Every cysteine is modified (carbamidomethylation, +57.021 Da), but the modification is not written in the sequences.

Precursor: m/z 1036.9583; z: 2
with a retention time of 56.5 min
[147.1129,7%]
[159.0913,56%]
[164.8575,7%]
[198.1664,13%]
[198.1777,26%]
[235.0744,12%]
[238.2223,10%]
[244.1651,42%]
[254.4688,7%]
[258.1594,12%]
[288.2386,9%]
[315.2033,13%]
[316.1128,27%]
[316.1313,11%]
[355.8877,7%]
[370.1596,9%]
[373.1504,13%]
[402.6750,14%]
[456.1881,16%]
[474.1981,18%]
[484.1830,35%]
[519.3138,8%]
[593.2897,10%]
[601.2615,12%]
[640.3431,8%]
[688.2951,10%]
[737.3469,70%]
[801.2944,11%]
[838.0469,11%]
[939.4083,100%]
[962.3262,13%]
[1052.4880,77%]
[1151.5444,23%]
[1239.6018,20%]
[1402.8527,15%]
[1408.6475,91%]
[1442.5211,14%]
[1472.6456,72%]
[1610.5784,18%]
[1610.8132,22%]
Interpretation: EGEWVSM(ox)SVISDGSYDAPK [0.99]
Chemical formula: C89H133N21O34S; Calculated mass: 2071.9045 Da; Source protein: Malate dehydrogenase (G4V7Z7); Protein positions: 263-281; Protein's organism: Schistosoma mansoni; Observed mass: 2071.902 Da
Fragment assignments: 147.11 -> y1, 159.09 -> immonium W, 235.07 -> int(SM(ox)), 244.17 -> y2, 315.20 -> y3, 316.11 -> b3, 316.13 -> int(EW), 373.15 -> int(GEW), 484.18 -> b4-H2O, 593.29 -> y5, 601.26 -> b5, 688.30 -> b6, 737.35 -> y7, 939.41 -> y9, 1052.49 -> y10, 1151.54 -> y11, 1472.65 -> y14

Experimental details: Organism: Schistosoma mansoni. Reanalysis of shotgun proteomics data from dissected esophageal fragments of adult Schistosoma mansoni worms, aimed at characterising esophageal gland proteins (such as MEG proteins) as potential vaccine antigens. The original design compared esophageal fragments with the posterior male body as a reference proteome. Experimental condition: material: esophageal fragment of adult worm; time: adult, 45 days after mouse infection. The protease here was trypsin. The spectra were recorded on Q Exactive HF.